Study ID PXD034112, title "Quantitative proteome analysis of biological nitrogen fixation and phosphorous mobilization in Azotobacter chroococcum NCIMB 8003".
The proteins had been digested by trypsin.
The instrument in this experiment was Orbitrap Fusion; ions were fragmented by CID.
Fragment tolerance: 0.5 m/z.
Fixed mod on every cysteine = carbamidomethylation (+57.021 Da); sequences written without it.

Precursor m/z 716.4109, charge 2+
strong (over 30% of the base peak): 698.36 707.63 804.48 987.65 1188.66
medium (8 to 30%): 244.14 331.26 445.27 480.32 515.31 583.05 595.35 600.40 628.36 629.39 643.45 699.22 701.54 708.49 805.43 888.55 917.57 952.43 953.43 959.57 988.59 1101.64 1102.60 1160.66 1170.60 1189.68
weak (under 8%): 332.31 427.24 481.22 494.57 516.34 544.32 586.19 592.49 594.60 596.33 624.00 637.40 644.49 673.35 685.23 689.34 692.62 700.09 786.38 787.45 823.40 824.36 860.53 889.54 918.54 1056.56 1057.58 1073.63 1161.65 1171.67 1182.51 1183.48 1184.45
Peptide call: SASIRIPYVNSPK (firm)
Modifications: none
Molecular formula: C64H106N18O19
Mass error: +13.3 ppm
Bond coverage: 8 of 12
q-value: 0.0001
Measured neutral mass: 1430.807 Da
Stretches of unproven order: S1-A2, S3-R5, P7-Y8
Peak identities: 244.14 y2; 331.26 y3; 445.27 y4; 544.32 y5; 804.48 y7; 917.57 y8; 637.40 y11++; 515.31 b5; 628.36 b6; 888.55 b8; 987.65 b9; 1101.64 b10; 1188.66 b11; 643.45 b12++; 427.24 y4-H2O; 689.34 y6-H2O; 786.38 y7-H2O; 1056.56 y9-NH3; 1170.60 b11-H2O; 600.40 a6; 860.53 a8; 959.57 a9; 1160.66 a11; 707.63 prec-H2O++; 516.34 b5 isotope; 629.39 b6 isotope; 805.43 y7 isotope; 889.54 b8 isotope; 918.54 y8 isotope; 988.59 b9 isotope; 1102.60 b10 isotope; 1189.68 b11 isotope